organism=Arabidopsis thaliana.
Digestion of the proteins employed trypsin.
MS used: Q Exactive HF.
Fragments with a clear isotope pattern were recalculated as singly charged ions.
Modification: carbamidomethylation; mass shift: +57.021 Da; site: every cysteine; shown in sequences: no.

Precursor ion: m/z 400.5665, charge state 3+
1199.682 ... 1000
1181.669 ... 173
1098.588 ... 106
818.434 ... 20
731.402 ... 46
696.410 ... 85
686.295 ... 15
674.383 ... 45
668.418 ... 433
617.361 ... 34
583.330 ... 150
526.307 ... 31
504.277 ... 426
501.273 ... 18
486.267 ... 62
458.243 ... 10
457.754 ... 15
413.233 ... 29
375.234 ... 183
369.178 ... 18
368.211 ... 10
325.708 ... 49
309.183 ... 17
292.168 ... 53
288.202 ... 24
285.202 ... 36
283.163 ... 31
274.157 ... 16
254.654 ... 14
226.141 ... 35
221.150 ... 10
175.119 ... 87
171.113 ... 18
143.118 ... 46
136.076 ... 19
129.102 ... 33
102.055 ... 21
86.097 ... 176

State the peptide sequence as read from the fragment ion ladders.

Precursor m/z = 400.5665, charge = 3+, neutral mass = 1198.678 Da.

From a start of water plus a proton (19.018), the y ions read from the C-terminal end:
y1 175.119: +156.101 = R
y2 288.202: +113.083 = L/I
y3 375.234: +87.032 = S
y4 504.277: +129.043 = E
y5 617.361: +113.084 = L/I
y6 674.383: +57.022 = G
y7 731.402: +57.019 = G
y8 818.434: +87.032 = S
Spacing between the final y ion and MH+: 381.25 = a gap (residues unknown)

From the N-terminus, the b series, with one proton (1.007) as its origin:
b2 285.202: +284.195 = a gap consistent with K + R
b(n) 526.307: +241.105 = a gap (residues unknown)
b(n) 583.330: +57.023 = G
b(n) 696.410: +113.080 = L/I

Joining the ladders at b 285.202 and y 818.434: 97.06 = P

Reading, N- to C-terminus: [284.195]PSGGLESLR (unresolved stretches are given as masses). I and L are not distinguished.

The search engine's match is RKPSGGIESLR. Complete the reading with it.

- RK: calculated 284.196, observed 284.195
The peptide's calculated mass is 1198.678 Da.

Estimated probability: 0.99
Assigned peaks:
y_1: 175.12
y_2: 288.20
y_3: 375.23
y_4: 504.28
y_5: 617.36
y_5²⁺: 309.18
y_6: 674.38
y_7: 731.40
y_8: 818.43
y_9²⁺: 458.24
b_2: 285.20
b_5: 526.31
b_6: 583.33
b_6²⁺: 292.17
b_7: 696.41
b_8²⁺: 413.23
y_4-H2O: 486.27
b_4-H2O²⁺: 226.14
b_5-H2O²⁺: 254.65
b_6-H2O²⁺: 283.16
a_7: 668.42
prec: 1199.68
internal-GI-CO: 143.12
internal-GI: 171.11
immonium L/I: 86.10
immonium E: 102.06